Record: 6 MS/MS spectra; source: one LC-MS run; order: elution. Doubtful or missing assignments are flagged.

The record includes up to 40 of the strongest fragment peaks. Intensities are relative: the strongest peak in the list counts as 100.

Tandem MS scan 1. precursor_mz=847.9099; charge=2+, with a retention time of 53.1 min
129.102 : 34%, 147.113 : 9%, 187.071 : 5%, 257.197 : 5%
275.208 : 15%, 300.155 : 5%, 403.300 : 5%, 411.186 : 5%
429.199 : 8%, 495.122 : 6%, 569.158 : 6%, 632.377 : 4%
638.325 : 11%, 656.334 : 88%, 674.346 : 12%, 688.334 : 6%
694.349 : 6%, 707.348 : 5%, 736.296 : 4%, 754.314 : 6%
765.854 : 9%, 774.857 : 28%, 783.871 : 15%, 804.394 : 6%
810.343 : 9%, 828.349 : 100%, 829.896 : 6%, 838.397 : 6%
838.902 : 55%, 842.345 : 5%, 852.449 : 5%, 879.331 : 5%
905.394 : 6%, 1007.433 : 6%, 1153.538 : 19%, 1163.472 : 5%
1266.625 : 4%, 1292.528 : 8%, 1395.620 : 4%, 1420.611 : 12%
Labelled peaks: none made
Ranked matches: no peptide assigned
Observed mass: 1693.805 Da

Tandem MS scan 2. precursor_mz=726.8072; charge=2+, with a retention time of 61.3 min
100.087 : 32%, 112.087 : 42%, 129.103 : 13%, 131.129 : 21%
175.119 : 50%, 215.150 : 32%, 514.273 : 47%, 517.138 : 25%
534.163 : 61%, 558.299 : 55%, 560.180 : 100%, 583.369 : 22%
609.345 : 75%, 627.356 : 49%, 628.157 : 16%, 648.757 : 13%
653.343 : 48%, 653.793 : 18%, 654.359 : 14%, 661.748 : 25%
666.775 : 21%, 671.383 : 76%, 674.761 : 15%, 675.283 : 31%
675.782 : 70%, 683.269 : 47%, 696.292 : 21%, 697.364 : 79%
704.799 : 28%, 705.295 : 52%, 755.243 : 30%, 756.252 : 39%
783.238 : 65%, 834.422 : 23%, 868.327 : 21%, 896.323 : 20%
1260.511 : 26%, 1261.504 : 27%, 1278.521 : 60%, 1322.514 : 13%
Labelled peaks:
y1 175.119
y5 558.299
y6 671.383
b11 1278.521
y6-NH3 654.359
y11-NH3 1322.514
y11-NH3++ 661.748
b11-H2O 1260.511
imm R-NH3 112.087
b11-H2O isotope 1261.504
Ranked matches:
* LGYEEHIPGQTR with an iron(III) ion in place of three protons (+52.911 Da) (unlocalised) - tentative
Observed mass: 1451.600 Da

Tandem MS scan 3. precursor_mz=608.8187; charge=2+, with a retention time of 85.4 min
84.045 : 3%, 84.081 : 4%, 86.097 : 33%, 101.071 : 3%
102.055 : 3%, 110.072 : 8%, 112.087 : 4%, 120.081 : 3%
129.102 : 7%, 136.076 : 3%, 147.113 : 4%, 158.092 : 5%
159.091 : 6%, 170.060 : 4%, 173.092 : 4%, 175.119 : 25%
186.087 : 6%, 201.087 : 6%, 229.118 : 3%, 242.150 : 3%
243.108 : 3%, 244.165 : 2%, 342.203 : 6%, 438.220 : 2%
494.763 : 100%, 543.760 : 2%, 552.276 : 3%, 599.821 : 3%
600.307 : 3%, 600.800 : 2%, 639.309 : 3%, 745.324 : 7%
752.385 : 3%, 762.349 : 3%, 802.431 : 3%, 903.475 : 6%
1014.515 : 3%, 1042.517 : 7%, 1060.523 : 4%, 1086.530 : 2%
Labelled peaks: none made
Ranked matches: no peptide assigned
Observed mass: 1215.623 Da

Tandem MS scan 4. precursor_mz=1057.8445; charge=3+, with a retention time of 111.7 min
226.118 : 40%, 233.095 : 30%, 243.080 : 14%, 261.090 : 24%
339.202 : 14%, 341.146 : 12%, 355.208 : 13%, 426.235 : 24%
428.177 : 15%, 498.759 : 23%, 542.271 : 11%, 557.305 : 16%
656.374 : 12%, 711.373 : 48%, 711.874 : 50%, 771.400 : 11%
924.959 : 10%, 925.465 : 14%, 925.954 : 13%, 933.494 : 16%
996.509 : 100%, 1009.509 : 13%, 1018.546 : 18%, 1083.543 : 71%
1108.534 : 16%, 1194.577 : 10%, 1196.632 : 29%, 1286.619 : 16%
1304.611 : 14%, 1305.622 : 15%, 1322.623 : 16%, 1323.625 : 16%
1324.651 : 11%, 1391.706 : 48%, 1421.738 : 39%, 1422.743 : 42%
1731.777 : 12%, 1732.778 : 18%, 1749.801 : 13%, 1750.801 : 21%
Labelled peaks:
y3 355.208
y5 557.305
y6 656.374
y7 771.400
y9 996.509
y9++ 498.759
y10 1083.543
y10++ 542.271
y11 1196.632
y13 1421.738
y13++ 711.373
y20++ 1108.534
y23++ 1286.619
y25++ 1391.706
b2 261.090
b11 1322.623
b2-H2O 243.080
b11-H2O 1304.611
b15-H2O 1732.778
a2 233.095
internal QP 226.118
internal PQL 339.202
internal QPN[Deamidated] 341.146
internal SPQL 426.235
internal SPQD 428.177
y13++ isotope 711.874
b11-H2O isotope 1305.622
b11 isotope 1323.625
y13 isotope 1422.743
Ranked matches:
* EMEPLGWIHTQPN[Deamidated]ESPQLSPQDVTTHAK - good
Modifications: deamidation on N13 | Elemental formula: C138H211N37O47S | Matched intensity: 84% | Backbone bonds with an ion: 13 of 27 | Observed mass: 3170.512 Da

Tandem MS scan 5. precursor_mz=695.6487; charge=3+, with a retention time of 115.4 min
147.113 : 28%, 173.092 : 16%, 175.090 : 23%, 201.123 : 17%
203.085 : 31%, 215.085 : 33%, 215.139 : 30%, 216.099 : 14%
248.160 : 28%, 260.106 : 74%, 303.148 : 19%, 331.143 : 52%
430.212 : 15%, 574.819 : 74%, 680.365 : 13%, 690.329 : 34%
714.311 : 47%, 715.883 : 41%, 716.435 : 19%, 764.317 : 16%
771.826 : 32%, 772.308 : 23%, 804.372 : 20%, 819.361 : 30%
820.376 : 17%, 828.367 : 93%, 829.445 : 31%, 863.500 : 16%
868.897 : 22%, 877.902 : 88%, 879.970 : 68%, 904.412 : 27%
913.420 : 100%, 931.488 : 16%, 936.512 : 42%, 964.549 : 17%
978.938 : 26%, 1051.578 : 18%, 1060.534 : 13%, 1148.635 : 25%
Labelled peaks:
y1 147.113
y2 248.160
y6 690.329
y7 804.372
y14++ 771.826
y15++ 828.367
y16++ 877.902
y17++ 913.420
y18++ 978.938
b3 260.106
b4 331.143
b5 430.212
y15-H2O++ 819.361
y16-H2O++ 868.897
y17-H2O++ 904.412
a4 303.148
internal AM-CO 175.090
internal AM 203.085
Ranked matches:
* GAMAVIDGNVMAINPSEETK, carrying a calcium ion in place of two protons (+37.947 Da) at an undetermined site - tentative
Observed mass: 2083.924 Da

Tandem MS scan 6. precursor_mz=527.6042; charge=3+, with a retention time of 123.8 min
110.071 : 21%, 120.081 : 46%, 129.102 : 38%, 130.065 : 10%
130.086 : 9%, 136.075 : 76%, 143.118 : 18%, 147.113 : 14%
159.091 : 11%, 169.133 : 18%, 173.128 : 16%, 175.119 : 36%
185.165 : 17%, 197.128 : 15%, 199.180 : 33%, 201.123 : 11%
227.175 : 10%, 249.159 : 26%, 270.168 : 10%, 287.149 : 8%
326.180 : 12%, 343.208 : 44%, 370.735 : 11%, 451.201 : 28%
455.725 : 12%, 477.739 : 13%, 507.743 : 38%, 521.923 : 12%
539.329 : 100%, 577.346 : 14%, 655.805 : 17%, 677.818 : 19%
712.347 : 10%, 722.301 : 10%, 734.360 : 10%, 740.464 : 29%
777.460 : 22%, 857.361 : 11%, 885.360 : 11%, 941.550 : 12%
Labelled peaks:
y1 175.119
y3 343.208
y5 539.329
y5++ 270.168
y12++ 677.818
y13++ 734.360
b2 227.175
y3-NH3 326.180
a2 199.180
prec-NH3+++ 521.923
internal PV-CO 169.133
internal PV 197.128
imm Y 136.075
Ranked matches:
* LLDAVDTYIPVPAR, carrying a calcium ion in place of two protons (+37.947 Da) at an undetermined site - tentative
Observed mass: 1579.791 Da

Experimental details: The study covers Homo sapiens and Mus musculus. The protein sample was treated with trypsin for digestion. The instrument was Q Exactive.